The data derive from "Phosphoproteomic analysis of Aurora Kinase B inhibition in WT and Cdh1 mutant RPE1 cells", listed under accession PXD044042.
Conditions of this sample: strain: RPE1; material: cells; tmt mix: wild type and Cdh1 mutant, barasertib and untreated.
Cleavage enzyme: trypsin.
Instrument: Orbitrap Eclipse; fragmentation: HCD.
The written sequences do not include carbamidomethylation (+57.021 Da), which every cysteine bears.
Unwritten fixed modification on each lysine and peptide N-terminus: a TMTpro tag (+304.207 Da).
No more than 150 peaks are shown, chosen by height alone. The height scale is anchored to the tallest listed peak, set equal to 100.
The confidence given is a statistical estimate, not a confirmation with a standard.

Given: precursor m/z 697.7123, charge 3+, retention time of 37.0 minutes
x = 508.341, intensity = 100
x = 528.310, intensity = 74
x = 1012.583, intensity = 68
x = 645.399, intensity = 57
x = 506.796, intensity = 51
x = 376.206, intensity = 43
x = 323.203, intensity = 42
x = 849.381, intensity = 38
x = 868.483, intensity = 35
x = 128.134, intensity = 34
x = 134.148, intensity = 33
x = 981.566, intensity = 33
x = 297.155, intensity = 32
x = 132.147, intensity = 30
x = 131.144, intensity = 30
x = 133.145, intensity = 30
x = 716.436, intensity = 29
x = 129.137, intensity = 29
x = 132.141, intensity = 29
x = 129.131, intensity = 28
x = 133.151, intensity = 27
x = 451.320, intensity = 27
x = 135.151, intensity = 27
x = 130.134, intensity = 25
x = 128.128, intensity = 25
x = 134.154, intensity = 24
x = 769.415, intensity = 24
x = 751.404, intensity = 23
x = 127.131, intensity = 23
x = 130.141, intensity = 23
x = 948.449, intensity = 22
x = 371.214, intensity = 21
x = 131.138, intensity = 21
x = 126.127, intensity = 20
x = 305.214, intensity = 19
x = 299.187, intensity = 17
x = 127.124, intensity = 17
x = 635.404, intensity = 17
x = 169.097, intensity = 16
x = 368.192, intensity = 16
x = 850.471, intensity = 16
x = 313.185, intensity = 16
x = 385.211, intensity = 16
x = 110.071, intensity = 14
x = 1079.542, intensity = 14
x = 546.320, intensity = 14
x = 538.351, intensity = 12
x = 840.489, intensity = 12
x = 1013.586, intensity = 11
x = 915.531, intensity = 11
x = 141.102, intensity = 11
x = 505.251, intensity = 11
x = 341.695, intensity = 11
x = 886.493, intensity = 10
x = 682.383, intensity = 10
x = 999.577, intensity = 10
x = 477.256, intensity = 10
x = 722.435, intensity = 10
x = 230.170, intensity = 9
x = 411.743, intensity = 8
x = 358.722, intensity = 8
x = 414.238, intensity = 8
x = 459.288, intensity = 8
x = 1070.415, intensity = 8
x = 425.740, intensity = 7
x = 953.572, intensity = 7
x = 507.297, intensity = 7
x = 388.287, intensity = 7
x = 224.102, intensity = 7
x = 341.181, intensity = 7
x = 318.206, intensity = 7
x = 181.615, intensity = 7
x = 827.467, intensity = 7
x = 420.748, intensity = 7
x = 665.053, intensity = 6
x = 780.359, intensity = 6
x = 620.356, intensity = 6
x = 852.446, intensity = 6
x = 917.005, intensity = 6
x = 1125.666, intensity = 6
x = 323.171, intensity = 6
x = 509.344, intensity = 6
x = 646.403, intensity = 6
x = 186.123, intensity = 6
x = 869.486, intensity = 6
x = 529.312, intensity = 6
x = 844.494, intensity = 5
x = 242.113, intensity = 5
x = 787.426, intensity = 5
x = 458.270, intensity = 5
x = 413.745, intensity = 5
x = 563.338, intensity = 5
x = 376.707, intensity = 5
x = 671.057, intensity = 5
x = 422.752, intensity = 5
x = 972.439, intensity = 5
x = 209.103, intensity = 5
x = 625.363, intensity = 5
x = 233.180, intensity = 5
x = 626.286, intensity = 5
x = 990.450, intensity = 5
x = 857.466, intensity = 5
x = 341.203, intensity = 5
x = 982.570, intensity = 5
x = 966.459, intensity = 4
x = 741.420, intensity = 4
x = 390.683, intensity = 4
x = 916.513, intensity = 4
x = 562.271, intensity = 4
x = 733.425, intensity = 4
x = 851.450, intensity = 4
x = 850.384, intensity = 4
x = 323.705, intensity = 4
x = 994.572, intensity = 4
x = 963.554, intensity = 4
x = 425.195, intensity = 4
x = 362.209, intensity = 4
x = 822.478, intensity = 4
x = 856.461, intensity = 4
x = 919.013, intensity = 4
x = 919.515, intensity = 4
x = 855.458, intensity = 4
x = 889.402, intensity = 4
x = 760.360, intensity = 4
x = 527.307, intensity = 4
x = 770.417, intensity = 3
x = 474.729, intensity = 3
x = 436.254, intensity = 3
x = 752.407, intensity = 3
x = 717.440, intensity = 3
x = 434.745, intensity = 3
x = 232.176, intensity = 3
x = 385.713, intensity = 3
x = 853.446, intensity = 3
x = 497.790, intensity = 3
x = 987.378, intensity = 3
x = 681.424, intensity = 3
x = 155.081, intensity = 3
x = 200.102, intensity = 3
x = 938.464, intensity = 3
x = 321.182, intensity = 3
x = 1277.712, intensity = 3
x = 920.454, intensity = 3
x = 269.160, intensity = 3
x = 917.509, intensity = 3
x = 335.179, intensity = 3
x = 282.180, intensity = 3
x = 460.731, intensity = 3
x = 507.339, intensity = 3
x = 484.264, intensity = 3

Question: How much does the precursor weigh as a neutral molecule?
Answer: (m/z − 1.00728) × 3 = 2090.115 Da.

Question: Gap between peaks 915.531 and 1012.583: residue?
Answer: Spacing 97.052 -> proline (P), residue mass 97.053.

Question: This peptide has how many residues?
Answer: Residues: 15.

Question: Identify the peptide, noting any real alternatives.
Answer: PGS(ph)PGSVIPAQAHGK
ID confidence: 0.99

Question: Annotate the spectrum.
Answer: y1 = 451.32, y2 = 508.34, y3 = 645.40, y3²⁺ = 323.20, y4 = 716.44, y4²⁺ = 358.72, y5 = 844.49, y5²⁺ = 422.75, y6 = 915.53, y6²⁺ = 458.27, y7 = 1012.58, y7²⁺ = 506.80, y8 = 1125.67, y8²⁺ = 563.34, y12²⁺ = 733.43, b2 = 459.29, b3 = 626.29, b5 = 780.36, b7 = 966.46, b8 = 1079.54, y5-NH3 = 827.47, y5-NH3²⁺ = 414.24, b3-H3PO4 = 528.31, b4-H3PO4 = 625.36, b5-H3PO4 = 682.38, b6-H3PO4 = 769.42, b6-H2O = 849.38, b7-H3PO4 = 868.48, b7-H2O = 948.45, b8-H3PO4 = 981.57, b11-H3PO4 = 1277.71, a7 = 938.46, parent-H3PO4³⁺ = 665.05, internal-PA-CO = 141.10, internal-PG = 155.08, internal-PA = 169.10, internal-AQ = 200.10, internal-AH = 209.10, internal-PGS-H2O = 224.10, internal-PGS = 242.11, internal-IPA = 282.18, internal-PAQ = 297.16, internal-PGSV = 341.18, internal-PAQA = 368.19, internal-PAQAH = 505.25, internal-PAQAHG = 562.27, immonium H = 110.07, cleaved tag = 305.21, tag reporter = 126.13, tag reporter = 127.12, tag reporter = 127.13, tag reporter = 128.13, tag reporter = 128.13, tag reporter = 129.13, tag reporter = 129.14, tag reporter = 130.13, tag reporter = 130.14, tag reporter = 131.14, tag reporter = 131.14, tag reporter = 132.14, tag reporter = 132.15, tag reporter = 133.15, tag reporter = 133.15, tag reporter = 134.15, tag reporter = 134.15, tag reporter = 135.15, y3²⁺+i = 323.71, y7²⁺+i = 507.30, y2+i = 509.34, b3-H3PO4+i = 529.31, y3+i = 646.40, y4+i = 717.44, b6-H3PO4+i = 770.42, b6-H2O+i = 850.38, b7-H3PO4+i = 869.49, b8-H3PO4+i = 982.57, y7+i = 1013.59

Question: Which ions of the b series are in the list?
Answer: b2, b3, b5, b7 and b8.

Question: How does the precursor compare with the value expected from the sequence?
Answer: Computed m/z 697.7130, giving -1.0 ppm error.

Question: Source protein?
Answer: Inactive histone-lysine N-methyltransferase 2E (KMT2E, Q8IZD2), residues 1357 to 1371.